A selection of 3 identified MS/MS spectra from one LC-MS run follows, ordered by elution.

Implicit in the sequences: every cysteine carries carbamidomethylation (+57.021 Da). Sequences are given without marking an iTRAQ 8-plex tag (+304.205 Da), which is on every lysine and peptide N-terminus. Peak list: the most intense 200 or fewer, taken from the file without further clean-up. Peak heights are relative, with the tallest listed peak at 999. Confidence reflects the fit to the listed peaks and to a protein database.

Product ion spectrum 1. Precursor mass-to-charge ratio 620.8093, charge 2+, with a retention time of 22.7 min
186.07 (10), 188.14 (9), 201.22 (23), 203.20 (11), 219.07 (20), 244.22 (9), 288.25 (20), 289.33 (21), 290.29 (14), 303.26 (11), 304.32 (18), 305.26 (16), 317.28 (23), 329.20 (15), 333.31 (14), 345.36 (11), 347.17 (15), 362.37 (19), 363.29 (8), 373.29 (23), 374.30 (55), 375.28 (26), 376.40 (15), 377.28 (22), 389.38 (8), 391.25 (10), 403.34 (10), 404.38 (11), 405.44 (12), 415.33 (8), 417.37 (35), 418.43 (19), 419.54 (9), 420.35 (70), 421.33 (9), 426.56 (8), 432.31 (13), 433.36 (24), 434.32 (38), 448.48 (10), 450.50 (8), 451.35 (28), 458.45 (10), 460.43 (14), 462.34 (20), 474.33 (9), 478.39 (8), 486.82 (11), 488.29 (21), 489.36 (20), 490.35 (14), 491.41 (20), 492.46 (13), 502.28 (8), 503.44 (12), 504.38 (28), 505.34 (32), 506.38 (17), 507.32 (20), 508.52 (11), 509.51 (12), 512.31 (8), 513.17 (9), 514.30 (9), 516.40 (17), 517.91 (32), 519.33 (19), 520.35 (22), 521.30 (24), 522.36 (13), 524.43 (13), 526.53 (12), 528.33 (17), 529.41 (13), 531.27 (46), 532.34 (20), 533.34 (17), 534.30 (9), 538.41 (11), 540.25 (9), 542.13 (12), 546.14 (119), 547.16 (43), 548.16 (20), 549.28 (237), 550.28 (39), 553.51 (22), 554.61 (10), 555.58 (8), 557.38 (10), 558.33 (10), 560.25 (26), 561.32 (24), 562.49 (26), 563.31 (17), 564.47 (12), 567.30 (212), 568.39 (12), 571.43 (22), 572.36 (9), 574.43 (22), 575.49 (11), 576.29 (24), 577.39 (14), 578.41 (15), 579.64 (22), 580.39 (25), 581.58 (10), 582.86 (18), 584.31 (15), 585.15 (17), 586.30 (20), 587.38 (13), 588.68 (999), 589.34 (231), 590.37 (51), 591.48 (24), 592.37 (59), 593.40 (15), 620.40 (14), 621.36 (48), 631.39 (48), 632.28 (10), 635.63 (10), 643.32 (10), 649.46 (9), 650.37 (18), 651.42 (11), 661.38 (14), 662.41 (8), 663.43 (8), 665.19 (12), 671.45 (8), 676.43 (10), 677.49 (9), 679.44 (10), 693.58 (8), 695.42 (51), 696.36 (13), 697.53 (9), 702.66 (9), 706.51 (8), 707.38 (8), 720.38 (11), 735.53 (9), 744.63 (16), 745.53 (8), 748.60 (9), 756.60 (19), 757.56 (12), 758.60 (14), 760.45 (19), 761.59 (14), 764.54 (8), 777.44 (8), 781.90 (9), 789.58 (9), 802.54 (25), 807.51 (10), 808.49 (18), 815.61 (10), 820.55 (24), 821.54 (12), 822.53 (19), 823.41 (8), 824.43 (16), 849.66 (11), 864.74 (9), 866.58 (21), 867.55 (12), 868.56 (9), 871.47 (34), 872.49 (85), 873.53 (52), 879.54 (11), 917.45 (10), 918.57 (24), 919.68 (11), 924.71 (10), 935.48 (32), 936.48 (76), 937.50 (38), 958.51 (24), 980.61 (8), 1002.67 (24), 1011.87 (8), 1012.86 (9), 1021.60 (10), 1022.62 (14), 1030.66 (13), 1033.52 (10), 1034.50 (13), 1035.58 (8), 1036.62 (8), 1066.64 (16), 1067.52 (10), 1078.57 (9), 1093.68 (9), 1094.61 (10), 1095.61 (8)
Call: GAM(+15.99)DELER 90%
Intensity explained: 7% | Bond coverage: 4 of 7 | From protein: Mothers against decapentaplegic homolog 9 (Smad9, O54835)
Fragment annotation: 417.37 [y3] | 546.14 [y4] | 433.36 [b2] | 580.39 [b3] | 695.42 [b4] | 562.49 [b3-H2O] | 547.16 [y4 13C] | 581.58 [b3 13C] | 696.36 [b4 13C]

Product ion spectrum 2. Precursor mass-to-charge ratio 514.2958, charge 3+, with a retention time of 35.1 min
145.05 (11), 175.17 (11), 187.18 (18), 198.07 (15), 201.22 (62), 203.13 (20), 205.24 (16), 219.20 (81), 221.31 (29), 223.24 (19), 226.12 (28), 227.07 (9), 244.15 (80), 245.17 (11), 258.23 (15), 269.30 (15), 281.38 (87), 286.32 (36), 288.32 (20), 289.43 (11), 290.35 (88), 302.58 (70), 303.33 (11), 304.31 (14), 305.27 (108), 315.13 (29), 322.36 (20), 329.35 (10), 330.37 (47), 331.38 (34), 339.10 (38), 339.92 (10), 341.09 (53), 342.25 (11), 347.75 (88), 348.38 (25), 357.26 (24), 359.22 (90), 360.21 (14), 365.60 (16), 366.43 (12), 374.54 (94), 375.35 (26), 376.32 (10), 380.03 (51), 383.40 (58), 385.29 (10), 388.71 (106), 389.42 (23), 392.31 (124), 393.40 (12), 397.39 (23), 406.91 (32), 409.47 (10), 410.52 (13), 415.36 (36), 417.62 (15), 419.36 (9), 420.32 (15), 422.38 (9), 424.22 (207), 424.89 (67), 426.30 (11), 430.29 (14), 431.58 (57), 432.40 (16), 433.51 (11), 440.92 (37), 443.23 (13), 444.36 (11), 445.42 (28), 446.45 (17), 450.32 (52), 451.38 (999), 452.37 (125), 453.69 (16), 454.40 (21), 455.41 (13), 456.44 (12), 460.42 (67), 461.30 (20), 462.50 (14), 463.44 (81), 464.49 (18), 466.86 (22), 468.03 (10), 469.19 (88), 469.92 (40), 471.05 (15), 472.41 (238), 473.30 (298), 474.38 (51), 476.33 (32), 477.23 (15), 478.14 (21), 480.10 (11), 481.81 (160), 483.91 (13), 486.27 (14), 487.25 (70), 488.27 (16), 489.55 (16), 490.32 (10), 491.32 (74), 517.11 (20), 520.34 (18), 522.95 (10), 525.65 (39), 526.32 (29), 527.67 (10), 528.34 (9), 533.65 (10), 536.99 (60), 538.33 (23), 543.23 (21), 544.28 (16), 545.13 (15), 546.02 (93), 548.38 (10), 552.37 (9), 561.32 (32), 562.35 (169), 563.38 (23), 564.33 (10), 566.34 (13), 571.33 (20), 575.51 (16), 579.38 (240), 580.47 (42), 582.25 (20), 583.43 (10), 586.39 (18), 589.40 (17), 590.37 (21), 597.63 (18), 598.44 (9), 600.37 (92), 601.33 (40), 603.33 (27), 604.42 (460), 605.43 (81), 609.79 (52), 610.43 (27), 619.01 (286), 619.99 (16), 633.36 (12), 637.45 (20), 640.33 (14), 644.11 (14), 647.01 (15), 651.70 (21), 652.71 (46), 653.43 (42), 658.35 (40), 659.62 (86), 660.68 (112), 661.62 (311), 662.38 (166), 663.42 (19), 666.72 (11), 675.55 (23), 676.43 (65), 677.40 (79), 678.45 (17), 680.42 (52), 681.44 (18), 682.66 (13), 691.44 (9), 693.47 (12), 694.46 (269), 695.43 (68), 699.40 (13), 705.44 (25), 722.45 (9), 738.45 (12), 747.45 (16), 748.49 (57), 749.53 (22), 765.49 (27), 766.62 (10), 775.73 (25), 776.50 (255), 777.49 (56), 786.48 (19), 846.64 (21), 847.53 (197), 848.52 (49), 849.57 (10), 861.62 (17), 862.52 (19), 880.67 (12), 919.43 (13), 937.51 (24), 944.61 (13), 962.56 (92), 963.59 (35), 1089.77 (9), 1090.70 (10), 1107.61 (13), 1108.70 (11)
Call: SVLGDADQK 99%
Intensity explained: 49% | Bond coverage: 8 of 8 | From protein: Alanine--tRNA ligase, cytoplasmic (Aars1, P50475)
Fragment annotation: 451.38 [y1] | 579.38 [y2] | 290.35 [y2^2] | 694.46 [y3] | 347.75 [y3^2] | 765.49 [y4] | 383.40 [y4^2] | 440.92 [y5^2] | 937.51 [y6] | 469.19 [y6^2] | 392.31 [b1] | 491.32 [b2] | 604.42 [b3] | 661.62 [b4] | 776.50 [b5] | 388.71 [b5^2] | 847.53 [b6] | 424.22 [b6^2] | 962.56 [b7] | 481.81 [b7^2] | 546.02 [b8^2] | 562.35 [y2-NH3] | 676.43 [y3-H2O] | 677.40 [y3-NH3] | 463.44 [a2] | 393.40 [b1 13C] | 452.37 [y1 13C] | 563.38 [y2-NH3 13C] | 580.47 [y2 13C] | 605.43 [b3 13C] | 678.45 [y3-NH3 13C] | 695.43 [y3 13C] | 766.62 [y4 13C] | 777.49 [b5 13C] | 848.52 [b6 13C] | 963.59 [b7 13C]

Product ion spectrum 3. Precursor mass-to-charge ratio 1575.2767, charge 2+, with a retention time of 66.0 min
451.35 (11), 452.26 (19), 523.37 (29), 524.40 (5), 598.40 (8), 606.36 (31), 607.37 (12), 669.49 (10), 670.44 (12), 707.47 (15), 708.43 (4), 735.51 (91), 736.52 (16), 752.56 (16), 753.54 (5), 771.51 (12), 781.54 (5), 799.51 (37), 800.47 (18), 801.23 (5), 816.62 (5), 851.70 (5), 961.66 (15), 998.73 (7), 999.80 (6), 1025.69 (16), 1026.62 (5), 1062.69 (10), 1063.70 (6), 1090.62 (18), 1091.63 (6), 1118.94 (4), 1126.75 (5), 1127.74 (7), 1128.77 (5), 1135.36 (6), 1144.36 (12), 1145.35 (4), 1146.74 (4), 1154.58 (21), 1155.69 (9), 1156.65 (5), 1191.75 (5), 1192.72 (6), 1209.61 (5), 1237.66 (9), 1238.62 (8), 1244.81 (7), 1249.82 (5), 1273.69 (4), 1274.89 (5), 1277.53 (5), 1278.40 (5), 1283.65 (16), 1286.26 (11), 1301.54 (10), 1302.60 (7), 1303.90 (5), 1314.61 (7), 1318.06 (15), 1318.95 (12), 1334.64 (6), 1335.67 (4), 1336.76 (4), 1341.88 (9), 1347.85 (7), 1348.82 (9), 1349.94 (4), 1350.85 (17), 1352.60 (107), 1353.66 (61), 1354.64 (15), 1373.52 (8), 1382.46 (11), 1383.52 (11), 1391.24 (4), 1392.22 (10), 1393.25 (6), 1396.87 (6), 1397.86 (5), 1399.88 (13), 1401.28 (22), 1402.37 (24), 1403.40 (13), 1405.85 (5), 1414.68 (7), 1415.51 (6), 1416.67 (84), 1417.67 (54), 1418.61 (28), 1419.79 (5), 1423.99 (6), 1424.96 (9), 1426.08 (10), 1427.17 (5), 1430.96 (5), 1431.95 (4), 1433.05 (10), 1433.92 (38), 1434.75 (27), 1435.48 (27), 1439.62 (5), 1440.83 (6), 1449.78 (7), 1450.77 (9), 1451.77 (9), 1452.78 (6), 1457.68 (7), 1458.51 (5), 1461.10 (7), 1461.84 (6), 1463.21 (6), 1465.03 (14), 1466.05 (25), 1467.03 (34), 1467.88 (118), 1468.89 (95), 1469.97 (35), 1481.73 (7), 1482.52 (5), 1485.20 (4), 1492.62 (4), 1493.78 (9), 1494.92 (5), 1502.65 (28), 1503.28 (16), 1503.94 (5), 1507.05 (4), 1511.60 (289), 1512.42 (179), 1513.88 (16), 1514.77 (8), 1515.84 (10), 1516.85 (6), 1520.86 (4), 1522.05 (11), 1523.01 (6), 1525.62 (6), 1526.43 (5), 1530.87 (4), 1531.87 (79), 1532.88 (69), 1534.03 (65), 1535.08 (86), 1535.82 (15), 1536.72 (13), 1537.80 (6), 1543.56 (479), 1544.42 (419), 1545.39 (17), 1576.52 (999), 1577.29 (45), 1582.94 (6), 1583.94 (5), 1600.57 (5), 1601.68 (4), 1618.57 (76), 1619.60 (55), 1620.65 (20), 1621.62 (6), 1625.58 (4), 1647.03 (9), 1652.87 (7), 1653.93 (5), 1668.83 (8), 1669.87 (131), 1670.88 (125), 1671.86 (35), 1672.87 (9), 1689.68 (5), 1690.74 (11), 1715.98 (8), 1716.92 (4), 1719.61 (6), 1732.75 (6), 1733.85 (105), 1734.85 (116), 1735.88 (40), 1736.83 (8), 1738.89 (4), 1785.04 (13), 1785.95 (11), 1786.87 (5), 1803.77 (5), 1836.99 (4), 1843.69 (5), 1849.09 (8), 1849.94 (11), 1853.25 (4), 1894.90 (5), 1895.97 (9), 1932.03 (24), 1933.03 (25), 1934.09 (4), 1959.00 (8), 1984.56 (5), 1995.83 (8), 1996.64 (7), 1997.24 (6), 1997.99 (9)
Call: FAM(+15.99)EPEEFDSDALREFVM(+15.99)AFK 90%
Intensity explained: 15% | Bond coverage: 10 of 20 | From protein: Protein disulfide-isomerase A4 (Pdia4, A6K0C9)
Fragment annotation: 451.35 [y1] | 669.49 [y3] | 1062.69 [y6] | 1531.87 [y10] | 1733.85 [y12] | 452.26 [b1] | 523.37 [b2] | 670.44 [b3] | 1154.58 [b7] | 1301.54 [b8] | 1416.67 [b9] | 1618.57 [b11] | 1513.88 [y10-H2O] | 1283.65 [b8-H2O] | 771.51 [a4] | 524.40 [b2 13C] | 1063.70 [y6 13C] | 1155.69 [b7 13C] | 1302.60 [b8 13C] | 1417.67 [b9 13C] | 1514.77 [y10-H2O 13C] | 1532.88 [y10 13C] | 1619.60 [b11 13C] | 1734.85 [y12 13C]

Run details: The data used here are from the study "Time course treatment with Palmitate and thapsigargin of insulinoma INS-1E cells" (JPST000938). Organism(s): Rattus rattus. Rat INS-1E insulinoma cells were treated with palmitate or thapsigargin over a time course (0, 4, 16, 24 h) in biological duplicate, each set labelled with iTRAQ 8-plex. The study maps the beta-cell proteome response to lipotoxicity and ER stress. The sample: material: INS-1E insulinoma cells; strain: INS-1E. Protease for the digest: trypsin. Recorded with CID fragmentation (instrument: LTQ Orbitrap Velos). The fragment scans are low resolution (about ±0.5 m/z).